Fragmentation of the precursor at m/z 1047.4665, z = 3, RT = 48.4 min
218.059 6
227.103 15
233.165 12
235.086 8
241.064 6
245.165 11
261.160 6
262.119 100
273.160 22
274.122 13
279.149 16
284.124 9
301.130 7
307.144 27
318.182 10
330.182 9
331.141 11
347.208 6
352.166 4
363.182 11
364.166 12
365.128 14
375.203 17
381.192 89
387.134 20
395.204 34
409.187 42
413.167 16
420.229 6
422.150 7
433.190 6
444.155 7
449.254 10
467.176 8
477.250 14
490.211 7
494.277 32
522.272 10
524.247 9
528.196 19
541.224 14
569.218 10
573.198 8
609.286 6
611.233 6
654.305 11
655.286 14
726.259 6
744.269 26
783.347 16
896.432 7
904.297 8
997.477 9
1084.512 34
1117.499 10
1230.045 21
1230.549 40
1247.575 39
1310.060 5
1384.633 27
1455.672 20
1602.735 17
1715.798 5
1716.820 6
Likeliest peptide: GFGFIC(+57.02)PEGEDTDIFAHYSTIQMEGYR - 99%
Monoisotopic mass: 3139.3692 Da; Precursor error: +2.7 ppm; Share of listed intensity explained: 66%; Neutral mass: 3139.378 Da
Annotated peaks:
- 227.103: PE internal
- 233.165: FI-CO internal
- 261.160: FI internal
- 262.119: b3+
- 274.122: IC(+57.02) internal
- 284.124: PEG internal
- 301.130: HY internal
- 318.182: GFI internal
- 352.166: FGF internal
- 381.192: a4+
- 387.134: C(+57.02)PE internal
- 395.204: y3+
- 409.187: b4+
- 413.167: PEGE internal
- 444.155: C(+57.02)PEG internal
- 494.277: a5+
- 522.272: b5+
- 524.247: y4+
- 528.196: PEGED internal
- 655.286: y5+
- 783.347: y6+
- 896.432: y7+
- 997.477: y8+
- 1084.512: y9+
- 1230.045: y21++
- 1230.549: y10-NH3+
- 1247.575: y10+
- 1310.060: y22++
- 1384.633: y11+
- 1455.672: y12+
- 1602.735: y13+

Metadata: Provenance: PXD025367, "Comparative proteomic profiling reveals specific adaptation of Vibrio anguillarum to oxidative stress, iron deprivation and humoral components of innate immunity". Taxon: Vibrio anguillarum. Cultures in LB with 2% salt (LBs20) at 25°C harvested at several OD600 values or grown in M9va with salmon serum; pellet and secretome separated, bead homogenization, TCA precipitation, trypsin digestion, nanoLC-MS/MS on Ultimate 3000 with Q Exactive. Cleavage enzyme: trypsin. For these measurements the instrument was Q Exactive and fragmentation was done by HCD.